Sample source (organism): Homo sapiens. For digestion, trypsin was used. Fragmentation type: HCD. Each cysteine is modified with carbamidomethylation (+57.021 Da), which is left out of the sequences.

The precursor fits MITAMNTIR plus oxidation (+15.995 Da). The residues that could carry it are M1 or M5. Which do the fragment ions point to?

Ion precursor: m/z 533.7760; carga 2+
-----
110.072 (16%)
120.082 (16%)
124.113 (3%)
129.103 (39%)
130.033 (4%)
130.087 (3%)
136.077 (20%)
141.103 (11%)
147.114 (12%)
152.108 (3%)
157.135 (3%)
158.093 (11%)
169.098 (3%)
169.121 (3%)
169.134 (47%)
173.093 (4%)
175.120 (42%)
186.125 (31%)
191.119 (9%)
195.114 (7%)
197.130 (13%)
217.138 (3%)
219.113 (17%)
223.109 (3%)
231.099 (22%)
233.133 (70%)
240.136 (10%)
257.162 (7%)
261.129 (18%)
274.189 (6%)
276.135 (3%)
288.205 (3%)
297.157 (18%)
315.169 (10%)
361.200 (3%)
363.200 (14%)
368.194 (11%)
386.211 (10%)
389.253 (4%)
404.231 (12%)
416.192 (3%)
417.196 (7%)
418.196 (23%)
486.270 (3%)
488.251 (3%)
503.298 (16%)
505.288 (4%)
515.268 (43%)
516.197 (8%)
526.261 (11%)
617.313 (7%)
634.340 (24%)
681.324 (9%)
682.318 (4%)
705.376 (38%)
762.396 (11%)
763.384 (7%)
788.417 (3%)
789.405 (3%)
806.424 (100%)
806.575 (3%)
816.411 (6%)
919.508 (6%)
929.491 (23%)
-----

The modification is placed on M1, which gives M[Oxidation]ITAMNTIR. For y5 at 634.340, y6 at 705.376 and y7 at 806.424, M1 gives a match and placement on M5 gives none.

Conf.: 0.99
Fragment annotation:
806.42 y7
233.13 a2
175.12 y1
705.38 y6
634.34 y5
261.13 b2
503.30 y4
197.13 b2-CH4SO
158.09 y1-NH3
617.31 y5-NH3
919.51 y8
389.25 y3
288.21 y2
486.27 y4-NH3
788.42 y7-H2O
789.41 y7-NH3